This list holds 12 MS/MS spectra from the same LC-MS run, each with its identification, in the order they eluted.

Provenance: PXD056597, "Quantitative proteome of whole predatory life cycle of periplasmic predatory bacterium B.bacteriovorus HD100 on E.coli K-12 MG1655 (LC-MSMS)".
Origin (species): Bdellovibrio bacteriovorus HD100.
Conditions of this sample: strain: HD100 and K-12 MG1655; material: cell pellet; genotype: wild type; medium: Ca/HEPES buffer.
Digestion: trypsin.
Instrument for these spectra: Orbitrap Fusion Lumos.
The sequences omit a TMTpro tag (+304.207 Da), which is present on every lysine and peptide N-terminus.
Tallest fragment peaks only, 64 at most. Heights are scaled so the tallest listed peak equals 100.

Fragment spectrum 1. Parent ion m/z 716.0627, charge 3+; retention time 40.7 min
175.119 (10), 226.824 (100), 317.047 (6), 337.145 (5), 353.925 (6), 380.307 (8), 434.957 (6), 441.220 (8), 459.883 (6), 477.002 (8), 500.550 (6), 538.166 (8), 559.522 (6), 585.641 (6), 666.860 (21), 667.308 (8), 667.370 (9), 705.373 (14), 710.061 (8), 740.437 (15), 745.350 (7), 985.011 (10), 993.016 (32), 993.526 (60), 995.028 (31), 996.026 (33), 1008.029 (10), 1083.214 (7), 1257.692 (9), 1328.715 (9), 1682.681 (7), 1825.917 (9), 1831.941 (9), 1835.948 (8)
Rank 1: EAAEIAGTKPEHER (probable)
Formula: C80[13C]14H154N22[15N]4O30; Theoretical neutral mass: 2145.1675 Da; Bond coverage: 6 of 13; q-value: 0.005; Neutral mass: 2145.166 Da
What each peak is: 175.119 (y1), 441.220 (y3), 667.308 (y5), 705.373 (b4), 710.061 (precursor-H2O³⁺), 740.437 (b9²⁺), 1257.692 (y8), 1328.715 (y9)

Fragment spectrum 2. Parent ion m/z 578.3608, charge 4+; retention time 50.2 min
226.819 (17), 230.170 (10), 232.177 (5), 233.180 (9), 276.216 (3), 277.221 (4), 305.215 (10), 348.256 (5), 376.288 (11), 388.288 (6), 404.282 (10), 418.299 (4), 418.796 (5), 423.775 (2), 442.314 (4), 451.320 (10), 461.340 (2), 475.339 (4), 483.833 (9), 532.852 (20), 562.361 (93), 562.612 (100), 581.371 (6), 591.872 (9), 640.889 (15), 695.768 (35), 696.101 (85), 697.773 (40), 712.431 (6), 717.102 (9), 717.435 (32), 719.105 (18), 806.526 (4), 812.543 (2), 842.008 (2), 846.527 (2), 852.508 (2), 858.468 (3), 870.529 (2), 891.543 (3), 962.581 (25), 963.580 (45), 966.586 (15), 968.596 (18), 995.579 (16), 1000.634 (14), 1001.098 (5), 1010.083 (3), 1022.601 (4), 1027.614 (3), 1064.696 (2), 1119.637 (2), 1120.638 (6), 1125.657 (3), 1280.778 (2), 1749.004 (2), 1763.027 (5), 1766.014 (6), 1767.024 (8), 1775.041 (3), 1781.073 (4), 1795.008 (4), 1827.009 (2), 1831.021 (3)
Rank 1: VKLDTDM[Oxidation]KK (probable)
Formula: C78[13C]28H184N16[15N]8O28S; Theoretical neutral mass: 2309.4135 Da; Bond coverage: 7 of 8; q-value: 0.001; Neutral mass: 2309.414 Da
What each peak is: 305.215 (whole tag), 376.288 (a1), 404.282 (b1), 418.796 (b2²⁺), 442.314 (y2²⁺), 451.320 (y1), 475.339 (b3²⁺), 532.852 (b4²⁺), 562.361 (precursor-CH4SO⁴⁺), 562.612 (precursor-CH4SO⁴⁺+i), 640.889 (b6²⁺), 1064.696 (b4), 1280.778 (b6)

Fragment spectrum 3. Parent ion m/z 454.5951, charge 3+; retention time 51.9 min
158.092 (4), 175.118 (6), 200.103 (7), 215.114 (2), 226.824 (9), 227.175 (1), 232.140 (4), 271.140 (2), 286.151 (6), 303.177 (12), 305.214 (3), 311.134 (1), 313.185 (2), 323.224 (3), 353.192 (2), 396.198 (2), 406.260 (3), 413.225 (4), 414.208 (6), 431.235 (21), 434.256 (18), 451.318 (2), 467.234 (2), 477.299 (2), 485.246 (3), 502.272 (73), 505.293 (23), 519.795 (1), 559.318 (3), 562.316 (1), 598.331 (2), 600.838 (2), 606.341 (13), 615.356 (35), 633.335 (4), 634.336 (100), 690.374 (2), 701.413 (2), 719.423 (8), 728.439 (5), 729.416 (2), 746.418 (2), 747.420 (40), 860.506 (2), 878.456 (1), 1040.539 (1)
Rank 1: EAEIIAQAGR (secure)
Formula: C52[13C]7H101N15[15N]2O19; Theoretical neutral mass: 1360.7635 Da; Bond coverage: 9 of 9; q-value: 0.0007; Neutral mass: 1360.763 Da
What each peak is: 158.092 (y1-NH3), 175.118 (y1), 200.103 (internal AQ), 215.114 (y2-NH3), 227.175 (internal II), 232.140 (y2), 271.140 (internal AQA), 286.151 (y3-NH3), 303.177 (y3), 305.214 (whole tag), 313.185 (internal IAQ), 406.260 (a1), 413.225 (y4-H2O), 414.208 (y4-NH3), 431.235 (y4), 434.256 (b1), 477.299 (a2), 485.246 (y5-NH3), 502.272 (y5), 505.293 (b2), 598.331 (y6-NH3), 606.341 (a3), 615.356 (y6), 634.336 (b3), 719.423 (a4), 728.439 (y7), 729.416 (b4-H2O), 747.420 (b4), 860.506 (b5)

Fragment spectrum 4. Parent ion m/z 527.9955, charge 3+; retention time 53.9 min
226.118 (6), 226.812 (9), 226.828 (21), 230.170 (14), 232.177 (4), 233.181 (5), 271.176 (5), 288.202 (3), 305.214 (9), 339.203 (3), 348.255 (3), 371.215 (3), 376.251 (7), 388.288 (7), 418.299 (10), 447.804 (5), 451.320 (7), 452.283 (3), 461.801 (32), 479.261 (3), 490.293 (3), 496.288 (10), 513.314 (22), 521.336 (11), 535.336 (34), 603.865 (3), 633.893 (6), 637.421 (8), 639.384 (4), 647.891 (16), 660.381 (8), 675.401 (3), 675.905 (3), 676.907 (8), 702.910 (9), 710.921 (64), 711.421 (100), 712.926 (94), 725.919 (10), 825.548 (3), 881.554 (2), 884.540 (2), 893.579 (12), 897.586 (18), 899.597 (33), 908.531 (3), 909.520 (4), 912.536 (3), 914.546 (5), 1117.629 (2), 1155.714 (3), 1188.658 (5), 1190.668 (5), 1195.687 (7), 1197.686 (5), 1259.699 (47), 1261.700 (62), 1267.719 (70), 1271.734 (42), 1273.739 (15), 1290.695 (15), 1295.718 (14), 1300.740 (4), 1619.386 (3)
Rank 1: ANKFPQIR (secure)
Formula: C60[13C]14H122N16[15N]4O17; Theoretical neutral mass: 1580.9648 Da; Bond coverage: 5 of 7; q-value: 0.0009; Neutral mass: 1580.965 Da
What each peak is: 271.176 (y2-NH3), 288.202 (y2), 305.214 (whole tag), 348.255 (a1), 376.251 (b1), 461.801 (b3²⁺), 490.293 (b2), 496.288 (y4-NH3), 513.314 (y4), 535.336 (b4²⁺), 603.865 (y7²⁺), 639.384 (b6-NH3²⁺), 647.891 (b6²⁺), 660.381 (y5)

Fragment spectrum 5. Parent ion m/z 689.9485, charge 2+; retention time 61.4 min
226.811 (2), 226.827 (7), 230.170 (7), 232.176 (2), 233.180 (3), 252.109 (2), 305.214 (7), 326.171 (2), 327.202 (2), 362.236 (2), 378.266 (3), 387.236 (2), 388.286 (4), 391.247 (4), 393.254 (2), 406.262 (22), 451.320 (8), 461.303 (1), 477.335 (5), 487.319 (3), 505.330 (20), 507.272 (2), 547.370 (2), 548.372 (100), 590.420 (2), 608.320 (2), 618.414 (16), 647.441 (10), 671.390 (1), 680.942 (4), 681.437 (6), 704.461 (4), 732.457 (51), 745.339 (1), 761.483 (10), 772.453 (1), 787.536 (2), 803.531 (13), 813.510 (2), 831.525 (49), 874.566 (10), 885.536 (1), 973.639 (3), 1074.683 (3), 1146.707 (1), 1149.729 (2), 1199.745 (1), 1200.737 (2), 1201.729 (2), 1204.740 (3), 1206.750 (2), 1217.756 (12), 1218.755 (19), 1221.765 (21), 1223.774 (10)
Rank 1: TVLNVPK (secure)
Formula: C51[13C]14H113N11[15N]4O16; Theoretical neutral mass: 1377.8841 Da; Bond coverage: 6 of 6; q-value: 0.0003; Neutral mass: 1377.882 Da
What each peak is: 305.214 (whole tag), 327.202 (internal VLN), 378.266 (a1), 406.262 (b1), 451.320 (y1), 477.335 (a2), 487.319 (y6²⁺), 505.330 (b2), 548.372 (y2), 590.420 (a3), 618.414 (b3), 647.441 (y3), 680.942 (precursor-H2O²⁺), 681.437 (precursor-NH3²⁺), 704.461 (a4), 732.457 (b4), 761.483 (y4), 803.531 (a5), 813.510 (b5-H2O), 831.525 (b5), 874.566 (y5), 973.639 (y6)

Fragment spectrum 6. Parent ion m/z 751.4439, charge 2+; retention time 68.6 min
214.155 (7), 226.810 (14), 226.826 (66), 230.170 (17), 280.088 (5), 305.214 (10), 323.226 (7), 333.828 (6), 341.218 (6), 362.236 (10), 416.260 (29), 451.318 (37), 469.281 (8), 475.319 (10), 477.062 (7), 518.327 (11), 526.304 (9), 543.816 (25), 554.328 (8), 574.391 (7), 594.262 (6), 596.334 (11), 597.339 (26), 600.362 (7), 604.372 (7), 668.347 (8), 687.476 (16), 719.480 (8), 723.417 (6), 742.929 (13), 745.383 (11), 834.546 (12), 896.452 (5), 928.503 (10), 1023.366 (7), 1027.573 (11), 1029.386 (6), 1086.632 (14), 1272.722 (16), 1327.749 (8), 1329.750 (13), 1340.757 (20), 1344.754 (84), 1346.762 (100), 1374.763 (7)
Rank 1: GIVLFHDIQR (secure)
Formula: C63[13C]7H113N17[15N]2O17; Theoretical neutral mass: 1500.8737 Da; Bond coverage: 8 of 9; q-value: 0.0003; Neutral mass: 1500.873 Da
What each peak is: 305.214 (whole tag), 362.236 (b1), 416.260 (y3), 475.319 (b2), 543.816 (b7²⁺), 574.391 (b3), 600.362 (b8²⁺), 668.347 (y5), 687.476 (b4), 742.929 (precursor-NH3²⁺), 834.546 (b5), 928.503 (y7), 1027.573 (y8), 1086.632 (b7), 1327.749 (b9)

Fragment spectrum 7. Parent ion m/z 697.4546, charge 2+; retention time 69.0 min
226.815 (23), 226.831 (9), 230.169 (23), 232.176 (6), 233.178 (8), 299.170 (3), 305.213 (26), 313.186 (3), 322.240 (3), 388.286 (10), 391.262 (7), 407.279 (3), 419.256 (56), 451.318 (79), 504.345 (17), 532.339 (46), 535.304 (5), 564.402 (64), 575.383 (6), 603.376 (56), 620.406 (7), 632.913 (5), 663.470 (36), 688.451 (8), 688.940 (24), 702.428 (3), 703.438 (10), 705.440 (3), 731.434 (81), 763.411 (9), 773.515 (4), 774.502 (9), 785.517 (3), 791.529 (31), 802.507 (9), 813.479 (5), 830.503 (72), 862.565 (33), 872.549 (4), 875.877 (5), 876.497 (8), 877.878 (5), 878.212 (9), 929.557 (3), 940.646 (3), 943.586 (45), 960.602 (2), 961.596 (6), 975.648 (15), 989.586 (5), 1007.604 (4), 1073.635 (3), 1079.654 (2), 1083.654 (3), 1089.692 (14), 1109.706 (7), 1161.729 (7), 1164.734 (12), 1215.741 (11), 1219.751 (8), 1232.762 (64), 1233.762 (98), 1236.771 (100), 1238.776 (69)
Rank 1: NLAQVLK (secure)
Formula: C51[13C]14H114N12[15N]4O16; Theoretical neutral mass: 1392.8950 Da; Bond coverage: 6 of 6; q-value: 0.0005; Neutral mass: 1392.895 Da
What each peak is: 299.170 (internal AQV), 305.213 (whole tag), 313.186 (internal LAQ), 391.262 (a1), 419.256 (b1), 451.318 (y1), 504.345 (a2), 532.339 (b2), 564.402 (y2), 575.383 (a3), 603.376 (b3), 663.470 (y3), 688.451 (precursor-H2O²⁺), 688.940 (precursor-NH3²⁺), 703.438 (a4), 731.434 (b4), 773.515 (y4-H2O), 774.502 (y4-NH3), 791.529 (y4), 802.507 (a5), 813.479 (b5-NH3), 830.503 (b5), 862.565 (y5), 943.586 (b6), 975.648 (y6)

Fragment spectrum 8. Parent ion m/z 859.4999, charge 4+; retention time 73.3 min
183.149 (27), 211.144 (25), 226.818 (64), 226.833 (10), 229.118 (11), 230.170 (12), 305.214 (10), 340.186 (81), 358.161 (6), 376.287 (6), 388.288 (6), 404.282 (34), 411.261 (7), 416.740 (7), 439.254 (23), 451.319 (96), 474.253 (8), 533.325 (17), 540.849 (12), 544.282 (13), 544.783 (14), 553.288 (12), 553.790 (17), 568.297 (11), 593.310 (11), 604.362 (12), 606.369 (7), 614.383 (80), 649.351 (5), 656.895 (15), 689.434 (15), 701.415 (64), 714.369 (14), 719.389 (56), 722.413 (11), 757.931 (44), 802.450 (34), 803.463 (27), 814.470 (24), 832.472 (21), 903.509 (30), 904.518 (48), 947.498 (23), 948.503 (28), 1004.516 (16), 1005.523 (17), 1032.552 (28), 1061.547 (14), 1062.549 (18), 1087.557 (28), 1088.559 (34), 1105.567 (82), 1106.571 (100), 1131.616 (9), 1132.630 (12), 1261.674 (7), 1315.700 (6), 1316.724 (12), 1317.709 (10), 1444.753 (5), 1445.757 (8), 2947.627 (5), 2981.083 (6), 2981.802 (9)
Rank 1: TKLEMTMALPTPEAAQETKK (probable)
Formula: C127[13C]28H264N28[15N]8O44S2; Theoretical neutral mass: 3433.9671 Da; Bond coverage: 7 of 19; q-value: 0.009; Neutral mass: 3433.970 Da
What each peak is: 305.214 (whole tag), 451.319 (y1), 540.849 (b4²⁺), 606.369 (b5²⁺), 656.895 (b6²⁺), 722.413 (b7²⁺), 757.931 (b8²⁺), 814.470 (b9²⁺), 904.518 (y11²⁺)

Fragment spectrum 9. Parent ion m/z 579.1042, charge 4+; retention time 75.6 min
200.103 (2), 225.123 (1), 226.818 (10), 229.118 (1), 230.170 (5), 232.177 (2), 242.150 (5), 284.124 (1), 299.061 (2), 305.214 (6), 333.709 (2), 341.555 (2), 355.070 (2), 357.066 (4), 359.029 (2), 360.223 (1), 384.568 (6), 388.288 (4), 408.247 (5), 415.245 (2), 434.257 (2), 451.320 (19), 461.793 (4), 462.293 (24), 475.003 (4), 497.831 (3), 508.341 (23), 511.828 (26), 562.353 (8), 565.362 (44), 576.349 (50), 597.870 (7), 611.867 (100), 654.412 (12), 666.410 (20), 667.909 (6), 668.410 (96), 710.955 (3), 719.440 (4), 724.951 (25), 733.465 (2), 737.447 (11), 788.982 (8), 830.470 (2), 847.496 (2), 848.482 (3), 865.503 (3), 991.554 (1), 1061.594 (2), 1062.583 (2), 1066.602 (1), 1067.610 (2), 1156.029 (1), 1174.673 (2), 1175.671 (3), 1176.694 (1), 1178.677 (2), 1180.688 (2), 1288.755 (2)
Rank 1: EGKVEALLQATGGK (secure)
Formula: C84[13C]21H180N20[15N]6O30; Theoretical neutral mass: 2312.3885 Da; Bond coverage: 12 of 13; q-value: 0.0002; Neutral mass: 2312.388 Da
What each peak is: 200.103 (internal QA), 229.118 (internal VE), 242.150 (internal LQ), 305.214 (whole tag), 333.709 (y4²⁺), 360.223 (y5-H2O²⁺), 434.257 (b1), 451.320 (y1), 462.293 (b3²⁺), 508.341 (y2), 511.828 (b4²⁺), 565.362 (y3), 576.349 (b5²⁺), 611.867 (b6²⁺), 666.410 (y4), 668.410 (b7²⁺), 719.440 (y5-H2O), 724.951 (b8²⁺), 737.447 (y5), 788.982 (b9²⁺), 847.496 (y6-H2O), 848.482 (y6-NH3), 865.503 (y6)

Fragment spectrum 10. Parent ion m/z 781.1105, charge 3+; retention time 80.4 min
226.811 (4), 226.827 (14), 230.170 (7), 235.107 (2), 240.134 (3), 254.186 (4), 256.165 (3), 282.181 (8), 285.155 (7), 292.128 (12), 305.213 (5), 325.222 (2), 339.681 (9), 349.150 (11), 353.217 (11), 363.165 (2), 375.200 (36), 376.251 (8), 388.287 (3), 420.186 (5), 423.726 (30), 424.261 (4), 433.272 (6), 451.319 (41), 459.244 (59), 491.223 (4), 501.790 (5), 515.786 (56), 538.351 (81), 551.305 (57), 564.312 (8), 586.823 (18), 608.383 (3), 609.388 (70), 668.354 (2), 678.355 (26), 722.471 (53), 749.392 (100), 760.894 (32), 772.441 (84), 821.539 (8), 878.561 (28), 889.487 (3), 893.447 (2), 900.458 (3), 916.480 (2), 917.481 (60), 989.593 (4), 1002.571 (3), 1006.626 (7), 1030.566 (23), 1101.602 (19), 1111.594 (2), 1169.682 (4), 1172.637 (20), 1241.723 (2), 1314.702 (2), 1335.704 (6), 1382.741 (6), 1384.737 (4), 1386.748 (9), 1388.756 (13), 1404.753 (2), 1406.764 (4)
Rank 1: AGMNAPAIAAYQGVLASK (secure)
Formula: C92[13C]14H175N23[15N]4O29S; Theoretical neutral mass: 2340.3121 Da; Bond coverage: 16 of 17; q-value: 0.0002; Neutral mass: 2340.310 Da
What each peak is: 235.107 (internal AY), 240.134 (internal APA), 256.165 (internal AIA), 282.181 (internal PAI), 285.155 (internal QGV), 292.128 (internal YQ), 305.213 (whole tag), 349.150 (internal YQG), 353.217 (internal APAI), 363.165 (internal AYQ), 376.251 (b1), 420.186 (internal AYQG), 433.272 (b2), 451.319 (y1), 538.351 (y2), 564.312 (b3), 609.388 (y3), 678.355 (b4), 722.471 (y4), 749.392 (b5), 821.539 (y5), 878.561 (y6), 889.487 (a7), 900.458 (b7-NH3), 917.481 (b7), 989.593 (y7-NH3), 1002.571 (a8), 1006.626 (y7), 1030.566 (b8), 1101.602 (b9), 1169.682 (y8), 1172.637 (b10), 1335.704 (b11)

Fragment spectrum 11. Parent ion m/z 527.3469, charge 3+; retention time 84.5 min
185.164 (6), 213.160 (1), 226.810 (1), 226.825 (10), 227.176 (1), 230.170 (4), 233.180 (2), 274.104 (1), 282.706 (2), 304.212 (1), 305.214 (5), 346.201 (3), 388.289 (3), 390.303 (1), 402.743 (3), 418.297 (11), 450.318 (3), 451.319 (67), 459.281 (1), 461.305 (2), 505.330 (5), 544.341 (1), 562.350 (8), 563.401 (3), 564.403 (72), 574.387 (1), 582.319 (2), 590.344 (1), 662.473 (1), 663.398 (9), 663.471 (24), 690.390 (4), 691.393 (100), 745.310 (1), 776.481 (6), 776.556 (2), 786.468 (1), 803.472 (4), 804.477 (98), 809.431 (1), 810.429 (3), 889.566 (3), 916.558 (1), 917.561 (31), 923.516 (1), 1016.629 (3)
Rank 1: LSGELLVLK (probable)
Formula: C61[13C]14H132N12[15N]4O19; Theoretical neutral mass: 1579.0206 Da; Bond coverage: 8 of 8; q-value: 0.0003; Neutral mass: 1579.019 Da
What each peak is: 185.164 (internal LV-CO), 213.160 (internal LV), 227.176 (internal LL), 274.104 (internal SGE), 282.706 (y2²⁺), 305.214 (whole tag), 390.303 (a1), 418.297 (b1), 451.319 (y1), 505.330 (b2), 544.341 (b3-H2O), 562.350 (b3), 564.403 (y2), 663.398 (a4), 663.471 (y3), 691.393 (b4), 776.481 (a5), 776.556 (y4), 786.468 (b5-H2O), 804.477 (b5), 889.566 (a6), 917.561 (b6), 1016.629 (b7)

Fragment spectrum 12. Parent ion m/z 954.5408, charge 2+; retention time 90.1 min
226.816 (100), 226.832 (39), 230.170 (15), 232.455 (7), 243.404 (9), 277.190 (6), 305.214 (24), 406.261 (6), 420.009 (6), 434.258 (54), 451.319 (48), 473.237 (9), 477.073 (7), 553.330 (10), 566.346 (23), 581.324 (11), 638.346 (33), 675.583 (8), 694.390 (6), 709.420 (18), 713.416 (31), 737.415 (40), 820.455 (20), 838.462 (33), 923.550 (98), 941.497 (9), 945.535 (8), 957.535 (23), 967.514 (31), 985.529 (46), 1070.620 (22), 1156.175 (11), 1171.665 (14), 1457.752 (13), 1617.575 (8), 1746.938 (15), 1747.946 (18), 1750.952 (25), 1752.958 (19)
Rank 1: EFGVTFPLFDK (secure)
Formula: C80[13C]14H140N14[15N]4O23; Theoretical neutral mass: 1907.0690 Da; Bond coverage: 9 of 10; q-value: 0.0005; Neutral mass: 1907.067 Da
What each peak is: 305.214 (whole tag), 406.261 (a1), 434.258 (b1), 451.319 (y1), 473.237 (internal PLFD), 553.330 (a2), 566.346 (y2), 581.324 (b2), 638.346 (b3), 709.420 (a4), 713.416 (y3), 737.415 (b4), 820.455 (b5-H2O), 838.462 (b5), 923.550 (y5), 945.535 (precursor-H2O²⁺), 957.535 (a6), 967.514 (b6-H2O), 985.529 (b6), 1070.620 (y6), 1171.665 (y7), 1457.752 (b10)